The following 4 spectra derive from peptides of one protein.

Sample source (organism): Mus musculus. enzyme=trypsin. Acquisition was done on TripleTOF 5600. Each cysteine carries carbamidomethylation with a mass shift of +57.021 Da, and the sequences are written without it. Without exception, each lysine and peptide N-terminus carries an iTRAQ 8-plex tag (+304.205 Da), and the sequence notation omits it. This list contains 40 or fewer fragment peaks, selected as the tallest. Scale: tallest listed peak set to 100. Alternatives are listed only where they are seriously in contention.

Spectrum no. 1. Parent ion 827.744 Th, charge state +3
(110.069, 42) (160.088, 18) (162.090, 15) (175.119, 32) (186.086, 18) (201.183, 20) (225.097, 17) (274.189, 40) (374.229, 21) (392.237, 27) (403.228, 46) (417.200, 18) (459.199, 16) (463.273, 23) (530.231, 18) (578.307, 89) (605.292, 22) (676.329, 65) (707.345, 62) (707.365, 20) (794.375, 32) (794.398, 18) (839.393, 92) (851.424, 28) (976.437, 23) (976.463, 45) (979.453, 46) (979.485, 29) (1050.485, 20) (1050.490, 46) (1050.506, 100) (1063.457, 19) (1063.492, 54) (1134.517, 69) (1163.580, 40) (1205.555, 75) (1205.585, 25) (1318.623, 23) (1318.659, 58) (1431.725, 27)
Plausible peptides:
* SADESGQALLAASHYASDEVR, probability 99%
What each peak is: [(1050.506, "b8+"), (839.393, "y7+"), (578.307, "b3+"), (1205.555, "y11+"), (1134.517, "y10+"), (676.329, "y6+"), (707.345, "b4+"), (1063.492, "y9+"), (403.228, "y3+"), (979.453, "b7+"), (110.069, "imm(H)"), (274.189, "y2+"), (1163.580, "b9+"), (175.119, "y1+"), (794.375, "b5+"), (392.237, "b1+"), (1431.725, "y13+"), (463.273, "b2+"), (976.437, "y8+"), (1318.623, "y12+"), (605.292, "y5+"), (707.365, "y13-H2O++"), (186.086, "int GQ"), (225.097, "int SH"), (459.199, "int ASHY")]

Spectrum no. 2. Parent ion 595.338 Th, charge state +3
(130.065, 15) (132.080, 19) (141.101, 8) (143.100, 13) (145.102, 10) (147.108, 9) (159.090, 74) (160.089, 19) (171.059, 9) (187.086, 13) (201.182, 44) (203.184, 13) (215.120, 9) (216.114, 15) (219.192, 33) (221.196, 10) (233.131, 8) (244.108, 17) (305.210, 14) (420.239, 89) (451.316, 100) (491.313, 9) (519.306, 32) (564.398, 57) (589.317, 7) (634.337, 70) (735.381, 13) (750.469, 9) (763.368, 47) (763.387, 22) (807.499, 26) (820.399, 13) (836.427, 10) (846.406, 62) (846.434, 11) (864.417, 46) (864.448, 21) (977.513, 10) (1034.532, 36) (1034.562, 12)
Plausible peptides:
* DVDETIGWIK, probability 99%
What each peak is: [(451.316, "y1+"), (420.239, "b1+"), (159.090, "imm(W)"), (634.337, "b3+"), (846.406, "b5-H2O+"), (564.398, "y2+"), (864.417, "b5+"), (1034.532, "b7+"), (519.306, "b2+"), (807.499, "y4+"), (763.387, "b4+"), (244.108, "int GW"), (216.114, "int GW-CO"), (305.210, "whole tag"), (735.381, "a4+"), (836.427, "a5+"), (977.513, "b6+"), (750.469, "y3+"), (491.313, "a2+")]

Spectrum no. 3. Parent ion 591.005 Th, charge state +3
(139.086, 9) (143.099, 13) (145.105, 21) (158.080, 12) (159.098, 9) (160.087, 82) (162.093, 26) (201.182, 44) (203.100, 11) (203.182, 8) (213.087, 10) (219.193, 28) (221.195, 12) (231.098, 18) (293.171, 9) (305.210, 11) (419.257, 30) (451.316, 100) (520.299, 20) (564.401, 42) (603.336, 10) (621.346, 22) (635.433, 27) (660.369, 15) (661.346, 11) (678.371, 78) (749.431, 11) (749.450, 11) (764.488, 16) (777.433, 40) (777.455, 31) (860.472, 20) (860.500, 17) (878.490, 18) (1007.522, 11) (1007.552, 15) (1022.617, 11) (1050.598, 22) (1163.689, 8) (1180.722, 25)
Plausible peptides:
* NTTGVTEEALK, probability 99%
What each peak is: [(451.316, "y1+"), (678.371, "b4+"), (564.401, "y2+"), (777.433, "b5+"), (419.257, "b1+"), (635.433, "y3+"), (621.346, "b3+"), (860.472, "b6-H2O+"), (520.299, "b2+"), (231.098, "int TE"), (878.490, "b6+"), (764.488, "y4+"), (660.369, "b4-H2O+"), (305.210, "whole tag"), (203.100, "int TT"), (661.346, "b4-NH3+"), (1007.522, "b7+"), (603.336, "b3-H2O+"), (213.087, "int TE-H2O")]

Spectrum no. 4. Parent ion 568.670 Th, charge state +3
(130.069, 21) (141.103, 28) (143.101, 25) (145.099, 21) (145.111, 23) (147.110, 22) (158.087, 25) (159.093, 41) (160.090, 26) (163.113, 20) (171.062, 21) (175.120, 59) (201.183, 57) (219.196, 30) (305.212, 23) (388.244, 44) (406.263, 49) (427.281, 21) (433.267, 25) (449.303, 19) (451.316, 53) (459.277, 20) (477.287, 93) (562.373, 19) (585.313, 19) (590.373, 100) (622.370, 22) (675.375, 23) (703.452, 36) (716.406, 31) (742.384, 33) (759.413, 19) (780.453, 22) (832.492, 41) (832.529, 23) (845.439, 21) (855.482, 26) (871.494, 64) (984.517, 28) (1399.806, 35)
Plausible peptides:
* TALLELWELRR, probability 99%
What each peak is: [(590.373, "b3+"), (477.287, "b2+"), (175.120, "y1+"), (406.263, "b1+"), (832.492, "b5+"), (159.093, "imm(W)"), (703.452, "b4+"), (742.384, "y5-NH3+"), (984.517, "y7-NH3+"), (855.482, "y6-NH3+"), (158.087, "y1-NH3+"), (427.281, "y3-NH3+"), (459.277, "b2-H2O+"), (562.373, "a3+"), (759.413, "y5+"), (449.303, "a2+")]

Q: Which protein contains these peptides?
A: Spectrin alpha chain, non-erythrocytic 1 (Sptan1, P16546).